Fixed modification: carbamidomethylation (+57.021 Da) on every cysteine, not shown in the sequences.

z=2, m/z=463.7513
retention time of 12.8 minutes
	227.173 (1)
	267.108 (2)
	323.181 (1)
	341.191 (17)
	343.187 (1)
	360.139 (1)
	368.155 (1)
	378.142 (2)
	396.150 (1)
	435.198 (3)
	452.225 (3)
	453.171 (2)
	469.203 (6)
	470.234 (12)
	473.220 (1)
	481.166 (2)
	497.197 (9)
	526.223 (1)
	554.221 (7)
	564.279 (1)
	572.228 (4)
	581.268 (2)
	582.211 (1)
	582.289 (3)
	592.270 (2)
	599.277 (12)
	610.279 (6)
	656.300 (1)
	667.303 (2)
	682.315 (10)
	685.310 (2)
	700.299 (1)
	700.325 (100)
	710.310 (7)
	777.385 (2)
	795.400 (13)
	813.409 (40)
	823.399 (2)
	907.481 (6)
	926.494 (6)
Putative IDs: {"ILTEEHGK": "99%"}
Mods: none | Chemical formula: C40H67N11O14 | Theoretical neutral mass: 925.4869 Da | Error: +1.2 ppm | Share of listed intensity explained: 79% | Bonds covered: 5 of 7 | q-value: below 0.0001 | From protein: Low-affinity zinc transport protein (CCNA_00323, A0A0H3C3B1) | Location: 31-38 | Precursor neutral mass: 925.488 Da
Explained peaks:
ion	m/z
b2	227.17
internal-EH	267.11
y3-H2O	323.18
y3	341.19
internal-TEE	360.14
internal-EEH-H2O	378.14
internal-EEH	396.15
y4-H2O	452.23
internal-EEHG	453.17
y4	470.23
internal-LTEE	473.22
internal-TEEH	497.20
y5-H2O	581.27
y5	599.28
y6-H2O	682.32
y6	700.33
y7-H2O	795.40
y7	813.41
p	926.49

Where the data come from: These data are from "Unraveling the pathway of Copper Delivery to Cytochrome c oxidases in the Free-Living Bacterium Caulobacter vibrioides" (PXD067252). The sample was sourced from Caulobacter vibrioides NA1000. The protease used was trypsin. What were the spectra measured on? timsTOF Pro.